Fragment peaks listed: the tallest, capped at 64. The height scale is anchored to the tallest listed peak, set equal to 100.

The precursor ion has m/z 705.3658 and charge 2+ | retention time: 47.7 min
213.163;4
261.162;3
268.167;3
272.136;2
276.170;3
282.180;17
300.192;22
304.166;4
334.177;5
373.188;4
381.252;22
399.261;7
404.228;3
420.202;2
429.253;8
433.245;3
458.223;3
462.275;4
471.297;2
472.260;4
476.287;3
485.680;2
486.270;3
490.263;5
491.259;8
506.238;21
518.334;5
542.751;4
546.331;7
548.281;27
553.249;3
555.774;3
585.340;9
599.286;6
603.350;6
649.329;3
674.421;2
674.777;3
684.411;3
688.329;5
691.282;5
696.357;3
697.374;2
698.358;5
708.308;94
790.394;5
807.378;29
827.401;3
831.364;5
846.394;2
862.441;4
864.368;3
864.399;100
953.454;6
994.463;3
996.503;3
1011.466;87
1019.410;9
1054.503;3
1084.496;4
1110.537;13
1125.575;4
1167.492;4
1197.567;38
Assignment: LVSVFGVC(cam)GSQTR
ID confidence: 99%
Alternatives: none in contention
Molecular formula: C60H100N18O19S | Calculated monoisotopic mass: 1408.7133 Da | Mass error: +2.7 ppm | Cleavages seen: 10 of 12 | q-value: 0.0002 | Residues whose order the peaks leave open: L1-V2, T12-R13
Matched peaks: 864.399 y8; 708.308 y6; 1011.466 y9; 1197.567 y11; 807.378 y7; 548.281 y5; 381.252 b4-H2O; 300.192 b3; 506.238 y9 2+; 282.180 b3-H2O; 1110.537 y10; 585.340 b6-H2O; 491.259 y4; 399.261 b4; 546.331 b5; 599.286 y11 2+; 603.350 b6; 334.177 SVF internal; 518.334 a5; 691.282 y6-NH3; 213.163 b2; 304.166 VFG internal; 862.441 b8; 696.357 precursor-H2O 2+; 684.411 b7-H2O; 276.170 y2; 404.228 y3; 555.774 y10 2+; 433.245 VSVF internal; 846.394 y8-H2O

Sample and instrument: Sample organism: Adineta vaga. Experimental condition: material: whole animal soluble protein extract. Protein cleavage by trypsin. MS/MS acquired on timsTOF Pro.